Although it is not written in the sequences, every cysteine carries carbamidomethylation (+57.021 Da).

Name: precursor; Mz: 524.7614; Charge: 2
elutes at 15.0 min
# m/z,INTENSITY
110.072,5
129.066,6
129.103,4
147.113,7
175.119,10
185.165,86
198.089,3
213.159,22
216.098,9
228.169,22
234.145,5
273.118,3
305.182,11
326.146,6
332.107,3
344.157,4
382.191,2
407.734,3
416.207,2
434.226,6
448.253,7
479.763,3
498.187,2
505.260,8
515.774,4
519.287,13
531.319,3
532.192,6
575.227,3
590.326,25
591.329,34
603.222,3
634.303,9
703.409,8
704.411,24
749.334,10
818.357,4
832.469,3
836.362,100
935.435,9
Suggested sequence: LVSDEAEASK
Confidence: firm
Modified residues: none
Molecular formula: C43H73N11O19
Intensity explained: 57%
Cleavages seen: 9 of 9
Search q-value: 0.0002
From protein: Angiotensin-converting enzyme (ACE, F6ZSR4)
Order not shown by the fragments: none
Identified fragments: 147.113 y1; 234.145 y2; 305.182 y3; 434.226 y4; 505.260 y5; 634.303 y6; 749.334 y7; 836.362 y8; 935.435 y9; 213.159 b2; 129.103 y1-H2O; 818.357 y8-H2O; 185.165 a2; 332.107 int(SDE)
Likely also present: AGSQLAATTAR (2+, m/z 523.78): 129.066 b2; 175.119 y1; 216.098 b3; 344.157 b4; 448.253 y4; 519.287 y5; 590.326 y6; 703.409 y7

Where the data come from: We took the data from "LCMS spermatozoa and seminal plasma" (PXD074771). Sample from Equus caballus. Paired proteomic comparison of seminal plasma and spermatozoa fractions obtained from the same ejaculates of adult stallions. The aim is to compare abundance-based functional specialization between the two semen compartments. Sample conditions: material: spermatozoa (semen pellet). Proteins were cut into peptides with trypsin. Recorded with HCD fragmentation (instrument: Q Exactive HF).